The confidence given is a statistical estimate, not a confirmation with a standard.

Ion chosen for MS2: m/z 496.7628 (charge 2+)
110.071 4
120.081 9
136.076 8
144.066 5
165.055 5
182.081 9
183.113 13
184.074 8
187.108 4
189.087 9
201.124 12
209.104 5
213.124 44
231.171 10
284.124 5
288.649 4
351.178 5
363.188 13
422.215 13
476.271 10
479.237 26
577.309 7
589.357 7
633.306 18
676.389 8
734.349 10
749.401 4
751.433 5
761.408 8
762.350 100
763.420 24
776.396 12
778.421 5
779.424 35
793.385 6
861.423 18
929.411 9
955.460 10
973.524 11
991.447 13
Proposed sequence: AHAAAGPGEVL (0.99)
Modified residues: none
Calculated mass: 991.5087 Da
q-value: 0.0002
Protein: Zinc finger protein 574 (ZNF574, Q6ZN55)
Position in protein: 688-698
Protein's organism: Homo sapiens
Neutral mass: 991.511 Da
What each peak is: 762.350: b9 | 479.237: b6 | 861.423: b10 | 633.306: b8 | 422.215: b5 | 231.171: y2 | 351.178: b4 | 284.124: int(PGE) | 209.104: b2 | 288.649: b7(2+) | 110.071: Imm-H

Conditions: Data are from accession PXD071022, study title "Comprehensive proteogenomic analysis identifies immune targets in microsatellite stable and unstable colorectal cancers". Sample organism: Homo sapiens. Sample conditions: material: primary tumor tissue (colon); clinical group: colorectal adenocarcinoma; extract: HLA class I peptides (W6/32 immunoprecipitation). No protease step here; the peptides were measured undigested. For these measurements the instrument was Orbitrap Ascend.